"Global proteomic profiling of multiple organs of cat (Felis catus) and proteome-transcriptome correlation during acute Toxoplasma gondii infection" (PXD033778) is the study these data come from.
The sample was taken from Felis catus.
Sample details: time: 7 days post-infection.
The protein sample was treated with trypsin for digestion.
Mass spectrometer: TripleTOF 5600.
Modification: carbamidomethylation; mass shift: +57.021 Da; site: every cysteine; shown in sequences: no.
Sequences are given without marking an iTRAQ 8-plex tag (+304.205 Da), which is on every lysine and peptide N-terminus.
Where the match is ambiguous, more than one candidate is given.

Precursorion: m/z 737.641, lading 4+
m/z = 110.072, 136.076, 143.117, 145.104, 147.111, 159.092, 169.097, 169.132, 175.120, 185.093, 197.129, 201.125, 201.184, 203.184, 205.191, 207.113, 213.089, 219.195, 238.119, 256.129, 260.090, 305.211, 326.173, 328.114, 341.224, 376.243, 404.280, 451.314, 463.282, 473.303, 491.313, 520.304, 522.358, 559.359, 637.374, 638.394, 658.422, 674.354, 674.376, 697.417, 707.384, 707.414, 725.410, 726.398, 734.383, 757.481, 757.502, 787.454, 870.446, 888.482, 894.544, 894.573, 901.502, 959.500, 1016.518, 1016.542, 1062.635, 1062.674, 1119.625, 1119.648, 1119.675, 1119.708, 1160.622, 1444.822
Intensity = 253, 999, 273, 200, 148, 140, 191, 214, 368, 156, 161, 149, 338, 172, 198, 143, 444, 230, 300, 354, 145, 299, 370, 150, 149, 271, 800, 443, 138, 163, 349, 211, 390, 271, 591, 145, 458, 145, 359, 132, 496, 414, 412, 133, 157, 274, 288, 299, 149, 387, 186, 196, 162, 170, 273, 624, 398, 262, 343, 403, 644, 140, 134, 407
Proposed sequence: VSFSYAGLSGDDPDLGPAHVVTVIAR
Reliability: near certain, 99%
Modified residues: only the fixed ones | Formula: C125[13C]7H207N34[15N]O41 | Monoisotopic mass: 2946.5394 Da | Share of listed intensity explained: 51% | Source protein: Transmembrane protein 43 (TMEM43, A0ABI7XBY5) | Residues: 241-266 | Protein's organism: Felis catus | Observed mass: 2946.535 Da | Residues whose order the peaks leave open: F3-S4, L8-D12, P13-L15, P17-A18, T22-A25
Fragment matches: 175.120 [y1+], 559.359 [y5+], 658.422 [y6+], 757.502 [y7+], 894.544 [y8+], 1062.635 [y10+], 1119.675 [y11+], 1444.822 [y14+], 404.280 [b1+], 491.313 [b2+], 725.410 [b4+], 888.482 [b5+], 959.500 [b6+], 1016.542 [b7+], 473.303 [b2-H2O+], 707.414 [b4-H2O+], 697.417 [a4+], 169.097 [internal PA], 185.093 [internal DP-CO], 201.125 [internal LS], 213.089 [internal DP], 326.173 [internal PDL], 328.114 [internal DDP], 110.072 [Imm-H], 136.076 [Imm-Y], 305.211 [tag ion]